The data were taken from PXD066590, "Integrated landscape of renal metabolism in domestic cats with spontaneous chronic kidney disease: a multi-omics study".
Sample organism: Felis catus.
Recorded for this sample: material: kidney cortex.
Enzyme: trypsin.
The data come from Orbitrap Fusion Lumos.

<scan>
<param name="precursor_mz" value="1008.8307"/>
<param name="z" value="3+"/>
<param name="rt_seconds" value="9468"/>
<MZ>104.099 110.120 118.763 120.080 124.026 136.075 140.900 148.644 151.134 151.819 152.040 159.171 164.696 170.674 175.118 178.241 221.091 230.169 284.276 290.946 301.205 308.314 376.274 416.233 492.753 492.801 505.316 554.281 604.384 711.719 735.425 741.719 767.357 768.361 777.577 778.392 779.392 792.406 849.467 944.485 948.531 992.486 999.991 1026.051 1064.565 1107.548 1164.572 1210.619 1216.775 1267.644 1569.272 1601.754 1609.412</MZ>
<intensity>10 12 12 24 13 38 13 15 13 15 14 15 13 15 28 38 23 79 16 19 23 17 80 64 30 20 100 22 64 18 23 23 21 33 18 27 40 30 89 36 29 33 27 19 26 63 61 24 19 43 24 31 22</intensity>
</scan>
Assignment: (tmt)-IM(ox)QSSSEVGYDAMLGDFVNMVEK(tmt)
Probability: 0.99
Precursor error: +0.2 ppm
Intensity explained: 55%
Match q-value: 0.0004
Organism: Felis catus
Precursor neutral mass: 3023.470 Da
Order taken from the database: I1-S5, S6-V8, Y10-L14, D16-F17
Assignments: 120.080 imm(F), 136.075 imm(Y), 221.091 GY internal, 230.169 whole tag, 376.274 y1, 416.233 y5-H2O++, 505.316 y2, 604.384 y3, 735.425 y4, 792.406 b5, 849.467 y5, 944.485 b7-CH4SO, 948.531 y6, 999.991 y16-H2O++, 1107.548 b8, 1164.572 b9, 1210.619 y8, 1267.644 y9